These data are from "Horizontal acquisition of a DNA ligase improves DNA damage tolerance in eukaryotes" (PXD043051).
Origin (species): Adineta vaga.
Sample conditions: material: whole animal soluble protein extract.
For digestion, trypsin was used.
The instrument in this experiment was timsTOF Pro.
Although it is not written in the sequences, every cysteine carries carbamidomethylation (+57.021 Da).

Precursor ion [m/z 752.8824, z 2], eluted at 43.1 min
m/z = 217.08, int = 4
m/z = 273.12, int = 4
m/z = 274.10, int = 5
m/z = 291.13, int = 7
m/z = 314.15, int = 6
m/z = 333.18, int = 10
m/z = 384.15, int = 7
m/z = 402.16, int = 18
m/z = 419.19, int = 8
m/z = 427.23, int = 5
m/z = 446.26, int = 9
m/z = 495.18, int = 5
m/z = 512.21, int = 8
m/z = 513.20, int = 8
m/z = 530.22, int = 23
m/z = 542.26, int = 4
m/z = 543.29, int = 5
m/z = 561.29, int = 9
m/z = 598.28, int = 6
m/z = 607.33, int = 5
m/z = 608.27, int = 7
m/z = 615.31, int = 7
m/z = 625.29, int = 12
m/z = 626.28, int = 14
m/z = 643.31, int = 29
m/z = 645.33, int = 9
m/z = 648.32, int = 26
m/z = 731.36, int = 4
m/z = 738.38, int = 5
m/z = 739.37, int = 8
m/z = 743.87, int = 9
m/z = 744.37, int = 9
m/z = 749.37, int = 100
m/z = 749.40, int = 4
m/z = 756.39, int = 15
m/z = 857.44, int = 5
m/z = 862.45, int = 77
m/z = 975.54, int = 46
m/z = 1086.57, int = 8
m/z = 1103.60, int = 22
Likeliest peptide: TDGQQITISDIDAK
Conf.: 75%
Not ruled out: none
Observed mass: 1503.750 Da
Fragment assignments: 333.18 = y3, 446.26 = y4, 561.29 = y5, 648.32 = y6, 862.45 = y8, 975.54 = y9, 1103.60 = y10, 217.08 = b2, 274.10 = b3, 402.16 = b4, 530.22 = b5, 643.31 = b6, 857.44 = b8, 1086.57 = y10-NH3, 607.33 = y11-H2O^2+, 384.15 = b4-H2O, 512.21 = b5-H2O, 513.20 = b5-NH3, 625.29 = b6-H2O, 626.28 = b6-NH3, 615.31 = a6, 743.87 = parent-H2O^2+, 744.37 = parent-NH3^2+, 314.15 = internal-GQQ, 427.23 = internal-GQQI